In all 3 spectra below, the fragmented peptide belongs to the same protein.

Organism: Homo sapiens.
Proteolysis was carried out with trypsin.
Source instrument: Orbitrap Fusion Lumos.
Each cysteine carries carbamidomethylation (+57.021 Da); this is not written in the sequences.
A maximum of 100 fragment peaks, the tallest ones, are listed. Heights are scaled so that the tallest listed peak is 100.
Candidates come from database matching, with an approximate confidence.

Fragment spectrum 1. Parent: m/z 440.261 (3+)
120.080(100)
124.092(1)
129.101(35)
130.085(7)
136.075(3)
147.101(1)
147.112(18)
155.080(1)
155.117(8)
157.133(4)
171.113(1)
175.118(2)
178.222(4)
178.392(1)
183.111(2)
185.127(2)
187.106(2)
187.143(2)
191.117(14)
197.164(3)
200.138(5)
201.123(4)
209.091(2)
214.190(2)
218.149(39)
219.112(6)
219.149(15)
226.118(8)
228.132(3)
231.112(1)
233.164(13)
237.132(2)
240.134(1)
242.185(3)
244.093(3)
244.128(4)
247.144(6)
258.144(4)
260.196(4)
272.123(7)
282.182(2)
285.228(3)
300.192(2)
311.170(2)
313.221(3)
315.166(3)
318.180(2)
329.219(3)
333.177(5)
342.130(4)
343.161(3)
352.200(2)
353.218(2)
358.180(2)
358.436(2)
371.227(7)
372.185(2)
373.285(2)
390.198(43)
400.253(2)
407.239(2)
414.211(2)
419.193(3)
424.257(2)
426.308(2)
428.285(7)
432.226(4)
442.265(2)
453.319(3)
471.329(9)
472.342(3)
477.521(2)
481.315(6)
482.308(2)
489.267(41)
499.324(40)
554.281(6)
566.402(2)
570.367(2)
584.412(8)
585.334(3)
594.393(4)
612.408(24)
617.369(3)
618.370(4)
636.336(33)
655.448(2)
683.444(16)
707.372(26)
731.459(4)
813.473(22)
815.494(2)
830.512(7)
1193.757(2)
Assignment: KLSVAIAFVGDAK [very high, 99%]
Annotation: 120.080 (F immonium); 129.101 (y1-H2O); 130.085 (y1-NH3); 147.112 (y1); 157.133 (internal-AI-CO); 171.113 (internal-VA); 185.127 (internal-AI); 187.106 (internal-SV); 191.117 (internal-AF-CO); 200.138 (y2-H2O); 201.123 (y2-NH3); 214.190 (a2); 218.149 (y2); 219.112 (internal-AF); 219.149 (internal-FV-CO); 240.134 (internal-SVA-H2O); 242.185 (b2); 244.093 (internal-GDA); 247.144 (internal-FV); 258.144 (internal-SVA); 272.123 (internal-VGD); 282.182 (internal-LSV-H2O); 300.192 (internal-LSV); 315.166 (y3-H2O); 318.180 (internal-AFV); 329.219 (b3); 333.177 (y3); 343.161 (internal-VGDA); 371.227 (internal-LSVA); 372.185 (y4-H2O); 390.198 (y4); 419.193 (internal-FVGD); 428.285 (b4); 471.329 (a5); 481.315 (b5-H2O); 489.267 (y5); 499.324 (b5); 584.412 (a6); 594.393 (b6-H2O); 612.408 (b6); 636.336 (y6); 655.448 (a7); 683.444 (b7); 707.372 (y7); 830.512 (b8)

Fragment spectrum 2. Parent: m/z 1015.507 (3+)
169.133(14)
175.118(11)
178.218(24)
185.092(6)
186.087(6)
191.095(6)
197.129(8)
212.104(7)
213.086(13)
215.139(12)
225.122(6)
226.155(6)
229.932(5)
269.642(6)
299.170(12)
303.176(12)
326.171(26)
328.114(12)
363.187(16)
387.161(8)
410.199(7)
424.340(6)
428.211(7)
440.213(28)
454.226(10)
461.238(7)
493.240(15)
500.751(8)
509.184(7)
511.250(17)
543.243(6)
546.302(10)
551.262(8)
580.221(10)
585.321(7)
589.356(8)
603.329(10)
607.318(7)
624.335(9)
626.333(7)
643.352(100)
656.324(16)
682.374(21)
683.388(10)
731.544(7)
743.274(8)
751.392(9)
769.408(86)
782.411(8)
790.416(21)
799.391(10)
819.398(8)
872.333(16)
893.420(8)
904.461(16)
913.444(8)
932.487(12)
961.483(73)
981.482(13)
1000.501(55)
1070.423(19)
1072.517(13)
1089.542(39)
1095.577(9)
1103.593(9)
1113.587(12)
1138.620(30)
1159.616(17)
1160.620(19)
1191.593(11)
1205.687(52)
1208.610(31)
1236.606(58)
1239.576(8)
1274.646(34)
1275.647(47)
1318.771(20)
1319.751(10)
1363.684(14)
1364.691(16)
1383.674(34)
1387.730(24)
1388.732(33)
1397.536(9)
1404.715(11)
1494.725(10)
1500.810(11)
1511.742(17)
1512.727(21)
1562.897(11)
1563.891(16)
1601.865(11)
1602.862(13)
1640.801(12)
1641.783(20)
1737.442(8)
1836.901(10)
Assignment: SPKDDLLPDLNPVEQFFQGNFPGSVQR [very high, 99%]
Annotation: 169.133 (internal-PV-CO); 175.118 (y1); 185.092 (b2); 186.087 (internal-QG); 197.129 (internal-PV); 212.104 (internal-NP); 213.086 (internal-PD); 226.155 (internal-PK); 303.176 (y2); 326.171 (internal-LPD); 410.199 (b4-H2O); 428.211 (b4); 440.213 (internal-PDLN); 454.226 (internal-PVEQ); 543.243 (b5); 546.302 (y5); 551.262 (internal-QFFQ); 626.333 (y6-NH3); 643.352 (y6); 656.324 (b6); 682.374 (internal-PKDDLL); 751.392 (b7-H2O); 769.408 (b7); 790.416 (y7); 904.461 (y8); 961.483 (y9); 981.482 (b9); 1072.517 (y10-NH3); 1089.542 (y10); 1191.593 (b11-NH3); 1208.610 (b11); 1236.606 (y11); 1383.674 (y12); 1387.730 (b13-NH3); 1388.732 (b13-NH3 13C); 1404.715 (b13); 1494.725 (y13-NH3); 1511.742 (y13); 1640.801 (y14); 1836.901 (y16)

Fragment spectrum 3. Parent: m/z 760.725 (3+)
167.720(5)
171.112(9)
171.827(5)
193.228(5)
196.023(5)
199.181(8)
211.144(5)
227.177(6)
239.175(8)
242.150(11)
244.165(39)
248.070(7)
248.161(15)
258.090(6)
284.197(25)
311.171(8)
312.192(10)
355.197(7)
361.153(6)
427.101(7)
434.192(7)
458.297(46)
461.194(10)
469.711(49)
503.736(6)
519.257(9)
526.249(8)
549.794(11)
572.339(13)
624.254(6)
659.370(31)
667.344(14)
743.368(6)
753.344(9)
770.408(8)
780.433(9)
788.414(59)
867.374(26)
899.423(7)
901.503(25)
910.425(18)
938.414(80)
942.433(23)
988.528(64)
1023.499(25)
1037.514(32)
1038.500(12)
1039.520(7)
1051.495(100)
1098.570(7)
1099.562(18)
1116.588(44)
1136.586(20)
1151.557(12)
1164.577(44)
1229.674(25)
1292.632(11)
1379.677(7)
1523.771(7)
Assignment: RTTSFCNALIQSLESNPLTK [very high, 99%]
Annotation: 199.181 (internal-LI-CO); 211.144 (internal-PL); 227.177 (internal-LI); 242.150 (internal-IQ); 248.161 (y2); 312.192 (internal-PLT); 434.192 (b7^2); 458.297 (y4); 461.194 (b8-NH3^2); 469.711 (b8^2); 526.249 (b9^2); 549.794 (y10-H2O^2); 572.339 (y5); 659.370 (y6); 753.344 (b6); 770.408 (y7-H2O); 788.414 (y7); 867.374 (b7); 901.503 (y8); 910.425 (a8); 938.414 (b8); 988.528 (y9); 1023.499 (a9); 1051.495 (b9); 1098.570 (y10-H2O); 1099.562 (y10-NH3); 1116.588 (y10); 1136.586 (a10); 1164.577 (b10); 1229.674 (y11); 1292.632 (b11); 1379.677 (b12)
Probably mixed in: GLLLSCIEDKNPCIFFEPK/3 at m/z 760.72, with 171.112 (b2); 244.165 (y2); 284.197 (b3); 667.344 (y5); 780.433 (y6); 1037.514 (y8); 1151.557 (y9)

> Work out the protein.
Retinal-specific phospholipid-transporting ATPase ABCA4 (ABCA4, P78363).